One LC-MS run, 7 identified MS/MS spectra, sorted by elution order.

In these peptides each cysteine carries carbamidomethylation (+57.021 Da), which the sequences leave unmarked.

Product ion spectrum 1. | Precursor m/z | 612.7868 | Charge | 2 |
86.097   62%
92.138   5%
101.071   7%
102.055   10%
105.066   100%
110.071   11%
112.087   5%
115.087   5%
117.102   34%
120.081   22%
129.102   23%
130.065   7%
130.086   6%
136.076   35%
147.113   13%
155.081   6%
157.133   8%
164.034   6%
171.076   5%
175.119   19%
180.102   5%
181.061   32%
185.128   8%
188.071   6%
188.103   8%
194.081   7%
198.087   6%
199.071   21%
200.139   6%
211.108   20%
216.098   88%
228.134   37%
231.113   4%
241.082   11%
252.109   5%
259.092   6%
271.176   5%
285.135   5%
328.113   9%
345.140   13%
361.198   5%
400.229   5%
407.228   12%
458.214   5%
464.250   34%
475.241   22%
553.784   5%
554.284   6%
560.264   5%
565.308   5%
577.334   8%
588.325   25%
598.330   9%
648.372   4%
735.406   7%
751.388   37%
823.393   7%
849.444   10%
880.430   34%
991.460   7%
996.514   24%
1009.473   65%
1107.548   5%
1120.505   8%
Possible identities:
- SQEEYLNRW - 99%
Error: +1.6 ppm; Share of listed intensity explained: 47%; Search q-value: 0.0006
Explained peaks:
86.097   62% Imm-L/I
92.138   5% ?
101.071   7% Imm-Q
102.055   10% Imm-E
105.066   100% ?
110.071   11% ?
112.087   5% Imm-R-NH3
115.087   5% ?
117.102   34% ?
120.081   22% ?
129.102   23% ?
130.065   7% ?
130.086   6% ?
136.076   35% Imm-Y
147.113   13% ?
155.081   6% ?
157.133   8% ?
164.034   6% ?
171.076   5% ?
175.119   19% ?
180.102   5% ?
181.061   32% ?
185.128   8% ?
188.071   6% ?
188.103   8% a2
194.081   7% ?
198.087   6% b2-H2O
199.071   21% b2-NH3
200.139   6% ?
211.108   20% ?
216.098   88% b2
228.134   37% ?
231.113   4% ?
241.082   11% internal-EE-H2O
252.109   5% ?
259.092   6% internal-EE
271.176   5% ?
285.135   5% ?
328.113   9% b3-NH3
345.140   13% b3
361.198   5% y2
400.229   5% ?
407.228   12% ?
458.214   5% y3-NH3
464.250   34% ?
475.241   22% y3
553.784   5% ?
554.284   6% ?
560.264   5% y8-H2O++
565.308   5% ?
577.334   8% ?
588.325   25% y4
598.330   9% ?
648.372   4% ?
735.406   7% ?
751.388   37% y5
823.393   7% ?
849.444   10% ?
880.430   34% y6
991.460   7% y7-H2O
996.514   24% ?
1009.473   65% y7
1107.548   5% ?
1120.505   8% y8-NH3
Probably co-isolated: VQFNSAIGPYK [z=2] - 147.11 is y1, 228.13 is b2, 407.23 is y3, 464.25 is y4, 577.33 is y5, 648.37 is y6, 735.41 is y7, 849.44 is y8, 996.51 is y9

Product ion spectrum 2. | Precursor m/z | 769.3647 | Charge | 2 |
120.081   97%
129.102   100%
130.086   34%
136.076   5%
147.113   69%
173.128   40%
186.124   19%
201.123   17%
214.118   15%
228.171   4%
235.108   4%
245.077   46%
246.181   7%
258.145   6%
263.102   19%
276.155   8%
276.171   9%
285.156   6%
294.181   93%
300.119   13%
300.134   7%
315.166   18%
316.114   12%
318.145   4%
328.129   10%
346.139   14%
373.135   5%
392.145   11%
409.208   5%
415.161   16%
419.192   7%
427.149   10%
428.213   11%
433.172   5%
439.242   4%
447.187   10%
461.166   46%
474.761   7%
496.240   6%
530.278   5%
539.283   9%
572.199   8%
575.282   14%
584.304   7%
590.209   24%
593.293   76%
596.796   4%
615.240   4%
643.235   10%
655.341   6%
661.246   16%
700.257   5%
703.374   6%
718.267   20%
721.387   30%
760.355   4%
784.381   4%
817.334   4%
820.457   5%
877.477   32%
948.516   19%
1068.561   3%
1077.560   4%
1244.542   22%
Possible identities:
- [Gln->pyro-Glu]-QSFDEAGVKPSDFK - 99%
Error: +3.4 ppm; Share of listed intensity explained: 82%; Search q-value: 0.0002
Explained peaks:
120.081   97% Imm-F
129.102   100% y1-H2O
130.086   34% y1-NH3
136.076   5% ?
147.113   69% y1
173.128   40% ?
186.124   19% ?
201.123   17% ?
214.118   15% ?
228.171   4% internal-VK
235.108   4% internal-SF
245.077   46% internal-DE
246.181   7% ?
258.145   6% ?
263.102   19% internal-FD
276.155   8% ?
276.171   9% y2-H2O
285.156   6% ?
294.181   93% y2
300.119   13% internal-PSD
300.134   7% ?
315.166   18% ?
316.114   12% internal-DEA
318.145   4% a3
328.129   10% b3-H2O
346.139   14% b3
373.135   5% internal-DEAG
392.145   11% internal-FDE
409.208   5% y3
415.161   16% ?
419.192   7% ?
427.149   10% ?
428.213   11% internal-KPSD
433.172   5% a4
439.242   4% y8++
447.187   10% internal-PSDF
461.166   46% b4
474.761   7% y9++
496.240   6% y4
530.278   5% y10-H2O++
539.283   9% y10++
572.199   8% b5-H2O
575.282   14% y5-H2O
584.304   7% ?
590.209   24% b5
593.293   76% y5
596.796   4% y11++
615.240   4% ?
643.235   10% b6-H2O
655.341   6% ?
661.246   16% b6
700.257   5% b7-H2O
703.374   6% y6-H2O
718.267   20% b7
721.387   30% y6
760.355   4% parent-H2O++
784.381   4% ?
817.334   4% b8
820.457   5% y7
877.477   32% y8
948.516   19% y9
1068.561   3% ?
1077.560   4% y10
1244.542   22% b12

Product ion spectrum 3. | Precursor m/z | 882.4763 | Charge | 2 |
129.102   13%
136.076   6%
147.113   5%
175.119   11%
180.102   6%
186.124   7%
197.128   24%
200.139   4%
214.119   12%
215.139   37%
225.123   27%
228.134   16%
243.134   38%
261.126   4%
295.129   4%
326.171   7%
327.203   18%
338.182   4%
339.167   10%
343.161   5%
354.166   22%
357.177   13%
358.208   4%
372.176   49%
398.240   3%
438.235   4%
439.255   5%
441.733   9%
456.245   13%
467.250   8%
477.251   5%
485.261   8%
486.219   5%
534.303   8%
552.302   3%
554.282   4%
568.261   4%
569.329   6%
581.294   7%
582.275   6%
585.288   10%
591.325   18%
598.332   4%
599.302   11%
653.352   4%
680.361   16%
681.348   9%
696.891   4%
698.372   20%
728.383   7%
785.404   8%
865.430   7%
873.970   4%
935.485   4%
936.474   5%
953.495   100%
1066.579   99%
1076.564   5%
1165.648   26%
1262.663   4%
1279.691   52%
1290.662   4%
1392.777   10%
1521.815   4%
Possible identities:
- ELEINVIAPGHGPVYR - 99%
Error: +0.8 ppm; Share of listed intensity explained: 87%; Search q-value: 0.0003
Explained peaks:
129.102   13% ?
136.076   6% Imm-Y
147.113   5% ?
175.119   11% y1
180.102   6% ?
186.124   7% internal-NV-CO
197.128   24% internal-PV
200.139   4% internal-IN-CO
214.119   12% internal-NV
215.139   37% a2
225.123   27% b2-H2O
228.134   16% internal-IN
243.134   38% b2
261.126   4% ?
295.129   4% ?
326.171   7% ?
327.203   18% internal-INV
338.182   4% y2
339.167   10% internal-EIN-H2O
343.161   5% ?
354.166   22% b3-H2O
357.177   13% internal-EIN
358.208   4% ?
372.176   49% b3
398.240   3% internal-NVIA
438.235   4% ?
439.255   5% ?
441.733   9% y8++
456.245   13% internal-EINV
467.250   8% b4-H2O
477.251   5% y9++
485.261   8% b4
486.219   5% ?
534.303   8% y4
552.302   3% ?
554.282   4% ?
568.261   4% ?
569.329   6% ?
581.294   7% b5-H2O
582.275   6% b5-NH3
585.288   10% ?
591.325   18% y5
598.332   4% ?
599.302   11% b5
653.352   4% ?
680.361   16% b6-H2O
681.348   9% b6-NH3
696.891   4% y13++
698.372   20% b6
728.383   7% y6
785.404   8% y7
865.430   7% y8-NH3
873.970   4% parent-NH3++
935.485   4% ?
936.474   5% y9-NH3
953.495   100% y9
1066.579   99% y10
1076.564   5% ?
1165.648   26% y11
1262.663   4% y12-NH3
1279.691   52% y12
1290.662   4% ?
1392.777   10% y13
1521.815   4% y14

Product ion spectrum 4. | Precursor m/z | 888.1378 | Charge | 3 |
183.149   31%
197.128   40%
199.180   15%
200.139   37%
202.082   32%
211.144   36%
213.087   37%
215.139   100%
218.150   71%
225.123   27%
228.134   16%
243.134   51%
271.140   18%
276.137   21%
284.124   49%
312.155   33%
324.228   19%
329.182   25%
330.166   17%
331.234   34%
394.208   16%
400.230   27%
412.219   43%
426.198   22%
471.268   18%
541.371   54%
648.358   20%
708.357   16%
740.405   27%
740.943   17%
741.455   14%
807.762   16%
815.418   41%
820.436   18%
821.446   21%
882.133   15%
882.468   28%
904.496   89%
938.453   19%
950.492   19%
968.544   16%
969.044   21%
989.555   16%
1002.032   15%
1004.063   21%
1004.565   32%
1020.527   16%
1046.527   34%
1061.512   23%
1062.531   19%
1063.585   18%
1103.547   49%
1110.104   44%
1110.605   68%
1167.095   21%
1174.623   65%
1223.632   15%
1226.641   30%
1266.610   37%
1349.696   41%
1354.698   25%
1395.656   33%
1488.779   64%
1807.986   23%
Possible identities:
- ELSNPDAKPDDFVRPGHVFPLIAK - 90%
Error: +0.0 ppm; Share of listed intensity explained: 49%; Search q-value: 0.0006
Explained peaks:
183.149   31% ?
197.128   40% ?
199.180   15% ?
200.139   37% y2-H2O
202.082   32% ?
211.144   36% ?
213.087   37% ?
215.139   100% a2
218.150   71% y2
225.123   27% b2-H2O
228.134   16% ?
243.134   51% b2
271.140   18% ?
276.137   21% ?
284.124   49% internal-PDA
312.155   33% b3-H2O
324.228   19% internal-PLI
329.182   25% ?
330.166   17% b3
331.234   34% y3
394.208   16% ?
400.230   27% ?
412.219   43% internal-LSNP
426.198   22% b4-H2O
471.268   18% ?
541.371   54% y5
648.358   20% ?
708.357   16% ?
740.405   27% ?
740.943   17% y13++
741.455   14% ?
807.762   16% ?
815.418   41% ?
820.436   18% ?
821.446   21% ?
882.133   15% parent-H2O+++
882.468   28% parent-NH3+++
904.496   89% y16++
938.453   19% b17++
950.492   19% ?
968.544   16% y17++
969.044   21% y17++ M+1
989.555   16% ?
1002.032   15% ?
1004.063   21% y18++
1004.565   32% y18++ M+1
1020.527   16% ?
1046.527   34% ?
1061.512   23% b19++
1062.531   19% ?
1063.585   18% ?
1103.547   49% ?
1110.104   44% y20++
1110.605   68% y20++ M+1
1167.095   21% ?
1174.623   65% ?
1223.632   15% ?
1226.641   30% ?
1266.610   37% ?
1349.696   41% ?
1354.698   25% ?
1395.656   33% ?
1488.779   64% ?
1807.986   23% y16

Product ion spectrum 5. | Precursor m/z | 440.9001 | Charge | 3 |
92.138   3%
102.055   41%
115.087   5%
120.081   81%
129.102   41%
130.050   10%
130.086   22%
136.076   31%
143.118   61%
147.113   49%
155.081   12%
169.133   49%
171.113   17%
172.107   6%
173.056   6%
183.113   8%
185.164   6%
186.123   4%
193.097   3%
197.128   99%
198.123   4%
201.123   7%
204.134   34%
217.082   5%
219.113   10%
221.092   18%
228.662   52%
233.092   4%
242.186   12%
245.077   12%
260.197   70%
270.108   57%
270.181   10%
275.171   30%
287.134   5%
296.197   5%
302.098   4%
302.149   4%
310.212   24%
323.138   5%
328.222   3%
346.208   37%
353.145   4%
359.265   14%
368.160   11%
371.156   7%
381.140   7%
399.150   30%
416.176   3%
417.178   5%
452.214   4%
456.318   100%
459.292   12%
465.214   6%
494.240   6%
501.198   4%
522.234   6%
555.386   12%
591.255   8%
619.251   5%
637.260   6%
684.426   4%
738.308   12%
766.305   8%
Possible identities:
- YGFPGDEVPVIK - 99%
Error: +1.8 ppm; Share of listed intensity explained: 74%; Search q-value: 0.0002
Explained peaks:
92.138   3% ?
102.055   41% Imm-E
115.087   5% ?
120.081   81% Imm-F
129.102   41% y1-H2O
130.050   10% ?
130.086   22% y1-NH3
136.076   31% Imm-Y
143.118   61% ?
147.113   49% y1
155.081   12% internal-PG
169.133   49% internal-VP-CO
171.113   17% ?
172.107   6% ?
173.056   6% internal-GD
183.113   8% ?
185.164   6% ?
186.123   4% ?
193.097   3% a2
197.128   99% internal-VP
198.123   4% ?
201.123   7% ?
204.134   34% ?
217.082   5% internal-DE-CO
219.113   10% ?
221.092   18% b2
228.662   52% y4++
233.092   4% ?
242.186   12% y2-H2O
245.077   12% internal-DE
260.197   70% y2
270.108   57% internal-PGD
270.181   10% ?
275.171   30% ?
287.134   5% ?
296.197   5% internal-VPV
302.098   4% internal-GDE
302.149   4% internal-GFP
310.212   24% internal-PVI
323.138   5% ?
328.222   3% ?
346.208   37% ?
353.145   4% ?
359.265   14% y3
368.160   11% b3
371.156   7% ?
381.140   7% ?
399.150   30% internal-PGDE
416.176   3% ?
417.178   5% internal-FPGD
452.214   4% ?
456.318   100% y4
459.292   12% ?
465.214   6% b4
494.240   6% a5
501.198   4% ?
522.234   6% b5
555.386   12% y5
591.255   8% ?
619.251   5% b6-H2O
637.260   6% b6
684.426   4% y6
738.308   12% a7
766.305   8% b7

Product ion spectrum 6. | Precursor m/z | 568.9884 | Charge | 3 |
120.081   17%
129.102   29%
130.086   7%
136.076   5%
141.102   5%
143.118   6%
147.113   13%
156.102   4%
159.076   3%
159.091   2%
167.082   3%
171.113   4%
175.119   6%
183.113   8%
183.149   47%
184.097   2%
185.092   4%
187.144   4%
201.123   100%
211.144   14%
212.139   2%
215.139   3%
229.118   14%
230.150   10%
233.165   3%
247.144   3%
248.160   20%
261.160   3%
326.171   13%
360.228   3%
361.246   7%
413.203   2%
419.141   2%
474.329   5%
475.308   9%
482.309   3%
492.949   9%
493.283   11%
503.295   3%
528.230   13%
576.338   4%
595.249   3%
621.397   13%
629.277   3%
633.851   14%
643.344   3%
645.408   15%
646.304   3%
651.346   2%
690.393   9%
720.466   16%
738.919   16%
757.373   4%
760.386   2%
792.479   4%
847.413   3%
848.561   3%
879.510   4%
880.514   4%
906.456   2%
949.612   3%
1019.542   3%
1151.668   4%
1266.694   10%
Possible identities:
- DLPIDSDTKVFLLTK - 99%
Error: +5.2 ppm; Share of listed intensity explained: 80%; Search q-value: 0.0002
Explained peaks:
120.081   17% Imm-F
129.102   29% y1-H2O
130.086   7% y1-NH3
136.076   5% ?
141.102   5% ?
143.118   6% ?
147.113   13% y1
156.102   4% ?
159.076   3% ?
159.091   2% ?
167.082   3% ?
171.113   4% ?
175.119   6% ?
183.113   8% ?
183.149   47% internal-LP-CO
184.097   2% ?
185.092   4% ?
187.144   4% internal-LT-CO
201.123   100% a2
211.144   14% internal-LP
212.139   2% ?
215.139   3% internal-LT
229.118   14% b2
230.150   10% y2-H2O
233.165   3% internal-FL-CO
247.144   3% internal-VF
248.160   20% y2
261.160   3% internal-FL
326.171   13% b3
360.228   3% internal-VFL
361.246   7% y3
413.203   2% internal-PIDS
419.141   2% internal-DSDT
474.329   5% y4
475.308   9% y8++
482.309   3% ?
492.949   9% y13+++
493.283   11% y13+++ M+1
503.295   3% ?
528.230   13% internal-PIDSD
576.338   4% y10++
595.249   3% ?
621.397   13% y5
629.277   3% internal-PIDSDT
633.851   14% y11++
643.344   3% ?
645.408   15% ?
646.304   3% ?
651.346   2% ?
690.393   9% y12++
720.466   16% y6
738.919   16% y13++
757.373   4% ?
760.386   2% ?
792.479   4% ?
847.413   3% ?
848.561   3% y7
879.510   4% ?
880.514   4% ?
906.456   2% ?
949.612   3% y8
1019.542   3% ?
1151.668   4% y10
1266.694   10% y11

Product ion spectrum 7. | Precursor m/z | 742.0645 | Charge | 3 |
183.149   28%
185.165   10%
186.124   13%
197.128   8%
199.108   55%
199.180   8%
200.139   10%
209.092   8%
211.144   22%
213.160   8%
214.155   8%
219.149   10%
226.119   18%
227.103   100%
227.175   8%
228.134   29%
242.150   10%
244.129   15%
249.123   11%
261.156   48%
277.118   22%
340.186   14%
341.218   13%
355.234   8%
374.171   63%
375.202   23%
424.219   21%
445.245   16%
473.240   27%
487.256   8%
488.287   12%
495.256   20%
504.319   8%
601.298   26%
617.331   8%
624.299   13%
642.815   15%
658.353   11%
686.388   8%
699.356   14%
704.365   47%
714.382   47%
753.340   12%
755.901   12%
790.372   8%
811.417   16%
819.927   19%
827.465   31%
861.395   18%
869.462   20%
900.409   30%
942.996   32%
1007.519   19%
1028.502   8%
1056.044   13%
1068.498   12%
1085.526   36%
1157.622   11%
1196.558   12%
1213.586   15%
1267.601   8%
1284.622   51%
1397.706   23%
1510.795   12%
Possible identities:
- IPEFVQLIAQGKFEEAYNK - 99%
Error: +6.3 ppm; Share of listed intensity explained: 90%; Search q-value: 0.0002
Explained peaks:
183.149   28% a2
185.165   10% ?
186.124   13% internal-GK
197.128   8% ?
199.108   55% internal-PE-CO
199.180   8% internal-LI-CO
200.139   10% internal-VQ-CO
209.092   8% internal-PE-H2O
211.144   22% b2
213.160   8% ?
214.155   8% internal-QL-CO
219.149   10% ?
226.119   18% ?
227.103   100% internal-PE
227.175   8% internal-LI
228.134   29% internal-VQ
242.150   10% internal-QL
244.129   15% y2-NH3
249.123   11% internal-EF-CO
261.156   48% y2
277.118   22% internal-EF
340.186   14% b3
341.218   13% internal-VQL
355.234   8% internal-QLI
374.171   63% internal-PEF
375.202   23% internal-FVQ
424.219   21% y3
445.245   16% ?
473.240   27% internal-PEFV
487.256   8% b4
488.287   12% internal-FVQL
495.256   20% y4
504.319   8% ?
601.298   26% internal-PEFVQ
617.331   8% ?
624.299   13% y5
642.815   15% y11++
658.353   11% ?
686.388   8% a6
699.356   14% y12++
704.365   47% y18+++
714.382   47% b6
753.340   12% y6
755.901   12% y13++
790.372   8% ?
811.417   16% y14-NH3++
819.927   19% y14++
827.465   31% b7
861.395   18% ?
869.462   20% y15++
900.409   30% y7
942.996   32% y16++
1007.519   19% y17++
1028.502   8% y8
1056.044   13% y18++
1068.498   12% y9-NH3
1085.526   36% y9
1157.622   11% ?
1196.558   12% y10-NH3
1213.586   15% y10
1267.601   8% y11-NH3
1284.622   51% y11
1397.706   23% y12
1510.795   12% y13

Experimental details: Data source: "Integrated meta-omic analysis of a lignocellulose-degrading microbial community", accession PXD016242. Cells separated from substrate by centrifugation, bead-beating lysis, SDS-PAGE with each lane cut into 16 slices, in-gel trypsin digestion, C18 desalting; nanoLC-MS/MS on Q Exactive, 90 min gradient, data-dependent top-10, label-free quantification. Recorded for this sample: organism: SEM1b microbial consortium (Ruminiclostridium thermocellum, Coprothermobacter proteolyticus, Methanothermobacter thermautotrophicus and others); material: cells from culture; medium: spruce cellulose medium; time: 23 h. Cleavage enzyme: trypsin. The instrument was Q Exactive, and the fragmentation method was HCD.